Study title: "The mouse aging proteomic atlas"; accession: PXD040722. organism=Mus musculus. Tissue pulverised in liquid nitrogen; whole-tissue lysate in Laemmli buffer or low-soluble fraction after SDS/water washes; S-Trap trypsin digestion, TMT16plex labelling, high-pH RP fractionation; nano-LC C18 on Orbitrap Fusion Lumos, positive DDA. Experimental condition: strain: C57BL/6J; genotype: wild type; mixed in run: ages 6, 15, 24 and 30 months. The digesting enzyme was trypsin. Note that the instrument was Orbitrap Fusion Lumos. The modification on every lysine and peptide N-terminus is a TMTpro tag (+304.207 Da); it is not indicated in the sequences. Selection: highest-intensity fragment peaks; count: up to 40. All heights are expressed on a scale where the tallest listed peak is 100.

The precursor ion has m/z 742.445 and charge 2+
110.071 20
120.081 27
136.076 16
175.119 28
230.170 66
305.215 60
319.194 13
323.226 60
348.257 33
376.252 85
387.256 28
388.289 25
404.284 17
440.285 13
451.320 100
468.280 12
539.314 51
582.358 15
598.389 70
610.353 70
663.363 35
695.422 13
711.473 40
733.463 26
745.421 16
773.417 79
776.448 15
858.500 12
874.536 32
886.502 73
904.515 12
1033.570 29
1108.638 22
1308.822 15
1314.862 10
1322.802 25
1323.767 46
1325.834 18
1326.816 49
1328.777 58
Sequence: AYAYLFK [0.99]
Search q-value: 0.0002
Protein match: Ras-related protein Rab-2A (Rab2a, P53994)
Residues: 2-8
Taxon: Mus musculus
Assignments:
110.071 20 ?
120.081 27 immonium F
136.076 16 immonium Y
175.119 28 ?
230.170 66 ?
305.215 60 intact tag
319.194 13 ?
323.226 60 ?
348.257 33 a1
376.252 85 b1
387.256 28 ?
388.289 25 ?
404.284 17 ?
440.285 13 ?
451.320 100 y1
468.280 12 ?
539.314 51 b2
582.358 15 a3
598.389 70 y2
610.353 70 b3
663.363 35 ?
695.422 13 ?
711.473 40 y3
733.463 26 ?
745.421 16 a4
773.417 79 b4
776.448 15 ?
858.500 12 a5
874.536 32 y4
886.502 73 b5
904.515 12 ?
1033.570 29 b6
1108.638 22 y6
1308.822 15 ?
1314.862 10 ?
1322.802 25 ?
1323.767 46 ?
1325.834 18 ?
1326.816 49 ?
1328.777 58 ?